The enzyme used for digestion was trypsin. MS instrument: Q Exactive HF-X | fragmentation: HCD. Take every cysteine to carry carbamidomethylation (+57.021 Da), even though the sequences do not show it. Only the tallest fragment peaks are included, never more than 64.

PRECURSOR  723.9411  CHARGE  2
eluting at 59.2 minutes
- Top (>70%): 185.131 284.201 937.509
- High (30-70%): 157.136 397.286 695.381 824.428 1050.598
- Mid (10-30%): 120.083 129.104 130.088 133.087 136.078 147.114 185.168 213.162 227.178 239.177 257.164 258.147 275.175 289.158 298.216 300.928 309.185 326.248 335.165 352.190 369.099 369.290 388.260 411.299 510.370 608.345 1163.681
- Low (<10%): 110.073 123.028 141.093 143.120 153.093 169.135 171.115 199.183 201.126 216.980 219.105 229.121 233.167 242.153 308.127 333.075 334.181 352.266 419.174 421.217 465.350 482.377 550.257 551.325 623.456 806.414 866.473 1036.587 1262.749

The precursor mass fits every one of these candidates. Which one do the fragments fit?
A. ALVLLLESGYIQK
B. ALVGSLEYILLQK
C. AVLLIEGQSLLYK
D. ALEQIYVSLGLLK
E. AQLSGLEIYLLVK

Best fit: A

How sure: 0.99
Ions assigned:
284.20,b3
937.51,y8
185.13,b2
397.29,b4
824.43,y7
1050.60,y9
695.38,y6
157.14,a2
1163.68,y10
147.11,y1
275.18,y2
213.16,LV internal
510.37,b5
388.26,y3
608.35,y5
326.25,LVL internal
185.17,LV-CO internal
129.10,y1-H2O
227.18,LL internal
258.15,y2-NH3
136.08,immonium Y
369.29,a4
257.16,y2-H2O
130.09,y1-NH3
482.38,a5
199.18,LL-CO internal
806.41,y7-H2O
551.33,y4
242.15,IQ internal
308.13,SGY internal
334.18,GYI internal
1262.75,y11
623.46,b6